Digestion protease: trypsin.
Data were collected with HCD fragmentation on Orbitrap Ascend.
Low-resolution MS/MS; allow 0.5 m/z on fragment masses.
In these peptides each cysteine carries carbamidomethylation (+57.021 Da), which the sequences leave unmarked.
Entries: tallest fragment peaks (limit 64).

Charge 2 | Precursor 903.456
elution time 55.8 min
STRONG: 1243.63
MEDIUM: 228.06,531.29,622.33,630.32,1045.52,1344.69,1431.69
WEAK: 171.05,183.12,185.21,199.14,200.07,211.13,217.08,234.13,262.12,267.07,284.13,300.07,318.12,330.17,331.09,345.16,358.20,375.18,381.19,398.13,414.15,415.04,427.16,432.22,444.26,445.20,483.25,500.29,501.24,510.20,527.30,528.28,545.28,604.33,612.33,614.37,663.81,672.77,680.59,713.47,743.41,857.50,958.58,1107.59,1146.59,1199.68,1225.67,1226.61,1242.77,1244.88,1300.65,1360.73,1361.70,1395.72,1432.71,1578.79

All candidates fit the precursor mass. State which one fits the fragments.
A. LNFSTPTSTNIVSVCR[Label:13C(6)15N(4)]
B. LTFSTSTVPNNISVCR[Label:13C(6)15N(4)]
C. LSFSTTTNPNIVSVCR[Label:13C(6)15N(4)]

A (LNFSTPTSTNIVSVCR[Label:13C(6)15N(4)]). Match counts for b and y ions: 18 for A, 4 for B and 7 for C.

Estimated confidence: 0.99
Ion assignments:
mz,ion
200.07,a2
211.13,b2-NH3
228.06,b2
345.16,y2
358.20,b3-NH3
375.18,b3
531.29,y4
545.28,b5-H2O
622.33,y11++
630.32,y5
663.81,y12-H2O++
672.77,y12++
857.50,y7
958.58,y8
1045.52,y9
1146.59,y10
1225.67,y11-H2O
1243.63,y11
1344.69,y12
1431.69,y13
1432.71,y13 iso1
1578.79,y14